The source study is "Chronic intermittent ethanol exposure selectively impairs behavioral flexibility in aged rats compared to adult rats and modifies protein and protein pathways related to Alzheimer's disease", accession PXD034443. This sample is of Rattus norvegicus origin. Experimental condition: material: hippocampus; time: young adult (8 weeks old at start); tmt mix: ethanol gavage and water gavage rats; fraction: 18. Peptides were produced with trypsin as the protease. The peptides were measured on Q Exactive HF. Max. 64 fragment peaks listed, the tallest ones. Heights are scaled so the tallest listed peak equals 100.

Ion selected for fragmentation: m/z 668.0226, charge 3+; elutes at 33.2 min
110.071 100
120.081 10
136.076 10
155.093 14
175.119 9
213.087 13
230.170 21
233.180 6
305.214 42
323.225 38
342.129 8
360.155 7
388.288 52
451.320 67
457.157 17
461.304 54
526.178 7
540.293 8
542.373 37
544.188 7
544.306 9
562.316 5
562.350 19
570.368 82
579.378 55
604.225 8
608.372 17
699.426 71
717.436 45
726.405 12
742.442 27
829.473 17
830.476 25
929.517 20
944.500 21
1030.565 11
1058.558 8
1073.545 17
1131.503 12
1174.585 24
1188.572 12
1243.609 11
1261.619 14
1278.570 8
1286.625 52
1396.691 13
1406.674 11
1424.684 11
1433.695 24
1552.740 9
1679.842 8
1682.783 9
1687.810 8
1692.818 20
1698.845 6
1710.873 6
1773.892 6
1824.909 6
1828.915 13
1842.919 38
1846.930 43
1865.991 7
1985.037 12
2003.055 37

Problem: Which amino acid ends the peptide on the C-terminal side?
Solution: K, lysine.

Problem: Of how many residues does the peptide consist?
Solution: The peptide has 11 residues.

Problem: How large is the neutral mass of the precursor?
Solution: Neutral mass = 3 × (m/z − 1.00728) = 2001.046 Da.

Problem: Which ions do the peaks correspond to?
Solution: 451.320 -> y1 | 579.378 -> y2 | 742.442 -> y3 | 829.473 -> y4 | 944.500 -> y5 | 1073.545 -> y6 | 1188.572 -> y7 | 570.368 -> b2 | 717.436 -> b3 | 929.517 -> b5 | 1058.558 -> b6 | 562.350 -> y2-NH3 | 699.426 -> b3-H2O | 542.373 -> a2 | 1030.565 -> a6 | 213.087 -> PD internal | 342.129 -> PDE internal | 360.155 -> FPD internal | 457.157 -> PDED internal | 544.188 -> PDEDS internal | 110.071 -> immonium H | 120.081 -> immonium F | 136.076 -> immonium Y | 305.214 -> whole tag

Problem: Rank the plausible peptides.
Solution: HK[+304.2071]FPDEDSYQK[+304.2071]
Match confidence: 0.99
Runners-up: none close